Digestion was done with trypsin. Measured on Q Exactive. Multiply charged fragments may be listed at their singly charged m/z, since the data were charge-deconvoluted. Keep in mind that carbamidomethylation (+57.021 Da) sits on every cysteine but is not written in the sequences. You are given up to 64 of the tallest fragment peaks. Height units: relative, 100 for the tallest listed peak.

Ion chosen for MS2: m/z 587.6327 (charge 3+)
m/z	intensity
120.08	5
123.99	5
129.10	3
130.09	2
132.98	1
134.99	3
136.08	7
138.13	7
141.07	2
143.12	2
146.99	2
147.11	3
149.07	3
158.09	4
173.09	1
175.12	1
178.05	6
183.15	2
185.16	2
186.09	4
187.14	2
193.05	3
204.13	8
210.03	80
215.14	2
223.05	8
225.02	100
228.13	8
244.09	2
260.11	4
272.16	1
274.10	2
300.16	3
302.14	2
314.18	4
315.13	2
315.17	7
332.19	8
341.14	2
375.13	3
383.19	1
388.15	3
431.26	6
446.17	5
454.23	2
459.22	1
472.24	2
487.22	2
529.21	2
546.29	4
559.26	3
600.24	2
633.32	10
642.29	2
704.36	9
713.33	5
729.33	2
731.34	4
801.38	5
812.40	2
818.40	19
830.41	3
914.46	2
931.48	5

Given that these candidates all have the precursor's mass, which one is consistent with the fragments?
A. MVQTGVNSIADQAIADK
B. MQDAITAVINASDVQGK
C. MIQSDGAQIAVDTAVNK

B
Matched b and y fragment ions: 1 for A, 15 for B and 2 for C.

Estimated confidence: secure
Assigned peaks:
y1-H2O	129.10
y1-NH3	130.09
y1	147.11
y2	204.13
b2	260.11
int TAV	272.16
int ASD	274.10
int DAI	300.16
int SDV	302.14
y3-H2O	314.18
int QDA	315.13
y3-NH3	315.17
y3	332.19
b3	375.13
int NASD	388.15
y4	431.26
b4	446.17
y5	546.29
b5	559.26
y6	633.32
b6-H2O	642.29
y7	704.36
b7-H2O	713.33
b7	731.34
y8-NH3	801.38
b8-H2O	812.40
y8	818.40
b8	830.41
y9-NH3	914.46
y9	931.48